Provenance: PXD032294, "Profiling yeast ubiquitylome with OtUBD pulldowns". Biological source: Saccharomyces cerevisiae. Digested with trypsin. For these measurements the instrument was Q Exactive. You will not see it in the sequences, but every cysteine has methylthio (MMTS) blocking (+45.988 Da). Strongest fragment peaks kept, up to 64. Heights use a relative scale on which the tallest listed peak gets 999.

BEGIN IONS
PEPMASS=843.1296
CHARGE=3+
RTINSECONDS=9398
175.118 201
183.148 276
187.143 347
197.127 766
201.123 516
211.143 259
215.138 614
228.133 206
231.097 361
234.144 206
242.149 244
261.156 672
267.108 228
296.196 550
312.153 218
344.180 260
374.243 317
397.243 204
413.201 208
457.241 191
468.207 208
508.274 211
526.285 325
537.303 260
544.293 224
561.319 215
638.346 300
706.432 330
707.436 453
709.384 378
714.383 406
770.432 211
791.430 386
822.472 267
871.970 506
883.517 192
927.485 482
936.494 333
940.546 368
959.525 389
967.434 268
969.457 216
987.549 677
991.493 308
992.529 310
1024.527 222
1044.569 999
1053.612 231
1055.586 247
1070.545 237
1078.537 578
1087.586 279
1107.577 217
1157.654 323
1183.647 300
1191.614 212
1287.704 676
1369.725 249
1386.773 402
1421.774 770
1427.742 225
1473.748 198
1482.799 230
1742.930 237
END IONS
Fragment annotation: 187.143 (a2), 197.127 (b2-H2O), 201.123 (TV internal), 215.138 (b2), 228.133 (LN internal), 231.097 (TE internal), 242.149 (IQ internal), 261.156 (y2), 296.196 (b3-H2O), 344.180 (TEI internal), 374.243 (y3), 397.243 (b4-H2O), 526.285 (b5-H2O), 537.303 (y4), 544.293 (b5), 638.346 (y5), 709.384 (y6), 822.472 (y7), 871.970 (y16^2), 927.485 (y17-NH3^2), 959.525 (y8), 992.529 (y18^2), 1070.545 (y9-NH3), 1087.586 (y9), 1107.577 (y20^2), 1183.647 (y10-NH3), 1287.704 (y11), 1369.725 (y12-NH3), 1386.773 (y12), 1742.930 (y16)
Sequence: LTVTEIQGGEIVSLQHLATYLNK
Confidence: very strong, 99%
Chemical formula: C113H187N29O36
Explained intensity: 51%
Cleavages seen: 14 of 22
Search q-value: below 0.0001
Protein match: U3 small nucleolar RNA-associated protein 21 (UTP21, Q06078)
Residues: 157-179
Organism: Saccharomyces cerevisiae
Neutral mass: 2526.367 Da
Stretches of unproven order: L1-T2, T4-E5, I6-Q7, G8-I11, S13-L14, N22-K23